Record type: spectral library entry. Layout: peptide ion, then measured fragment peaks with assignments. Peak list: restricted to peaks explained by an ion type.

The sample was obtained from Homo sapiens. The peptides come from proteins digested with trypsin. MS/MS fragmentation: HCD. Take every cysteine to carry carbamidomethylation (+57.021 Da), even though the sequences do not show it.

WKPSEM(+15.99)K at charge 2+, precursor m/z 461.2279
129.102 56 y1-H2O
130.086 4 y1-NH3
147.112 6 y1
159.091 32 immonium W
294.147 7 y2
298.153 51 b2-NH3
304.138 4 y5²⁺
314.132 3 int. PSE
315.181 10 b2
368.191 4 y6²⁺
405.184 2 y3-H2O
423.193 2 y3
429.227 3 precursor-CH4SO²⁺
452.714 4 precursor-NH3²⁺
510.222 5 y4
543.274 40 y5-CH4SO
589.256 5 y5-H2O
607.272 100 y5
671.371 2 y6-CH4SO
735.374 6 y6
Posterior probability: 99%

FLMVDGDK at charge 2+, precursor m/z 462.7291
104.054 7 immonium M
120.081 100 immonium F
129.103 8 y1-H2O
130.087 6 y1-NH3
147.113 8 y1
203.122 11 int. MV-CO
231.115 6 int. MV
233.165 48 a2
245.133 2 int. LM
261.160 11 b2
262.140 3 y2
319.162 21 y3
387.151 2 int. VDGD
416.173 2 y4-H2O
434.188 20 y4
533.259 15 y5
646.284 2 y6-H2O
664.297 47 y6
777.384 13 y7
Posterior probability: 99%

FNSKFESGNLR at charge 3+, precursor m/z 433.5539
120.081 100 immonium F
145.059 1 int. SG
175.119 3 y1
198.123 3 int. SK-H2O
216.134 11 int. SK
245.092 2 b2-NH3
262.117 7 b2
288.204 3 y2
402.246 3 y3
427.884 2 precursor-NH3³⁺
459.267 14 y4
475.754 4 y8²⁺
476.257 5 y8²⁺ iso1
477.246 3 b4
519.270 13 y9²⁺
546.298 30 y5
567.778 13 y10-NH3²⁺
576.292 27 y10²⁺
657.336 2 y6-H2O
675.341 21 y6
822.410 50 y7
Posterior probability: 99%

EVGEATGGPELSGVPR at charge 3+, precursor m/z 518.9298
155.081 2 int. GP
159.076 3 int. TG
175.119 5 y1
187.071 16 int. GE
199.107 4 int. PE-CO
201.123 28 a2
211.107 9 b2-H2O
227.102 11 int. PE
229.118 5 b2
255.145 18 y2-NH3
258.108 4 int. GEA
258.149 3 y5²⁺
272.171 26 y2
284.124 4 int. GPE
340.188 3 int. PEL
341.146 3 int. GGPE
371.239 7 y3
397.169 3 b4-H2O
418.733 7 y8-H2O²⁺
427.739 9 y8²⁺
428.261 56 y4
447.245 2 y9-H2O²⁺
497.287 4 y5-H2O
515.293 100 y5
526.278 2 y11-H2O²⁺
561.797 6 y12-H2O²⁺
610.365 5 y6-H2O
628.377 35 y6
654.831 3 y14-H2O²⁺
655.315 2 y14-NH3²⁺
683.297 13 b8-H2O
739.408 7 y7-H2O
757.418 10 y7
780.354 2 b9-H2O
836.468 2 y8-H2O
854.470 7 y8
909.393 8 b10-H2O
968.514 3 y10
Posterior probability: 99%

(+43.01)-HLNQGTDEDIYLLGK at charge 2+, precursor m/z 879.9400
129.102 86 y1-H2O
130.086 29 y1-NH3
136.076 96 immonium Y
147.112 45 y1
153.077 65 a1
181.072 87 b1
186.124 28 y2-H2O
204.134 100 y2
277.156 11 int. IY
294.155 40 b2
317.219 51 y3
391.174 29 b3-NH3
408.199 7 b3
430.298 37 y4
519.233 11 b4-NH3
593.369 26 y5
706.451 11 y6
1036.399 22 b9-NH3
1053.434 10 b9
1054.430 11 b9 iso1
1149.495 12 b10-NH3
1166.501 8 b10
1223.611 11 y11
1312.548 19 b11-NH3
1465.709 11 y13
Posterior probability: 99%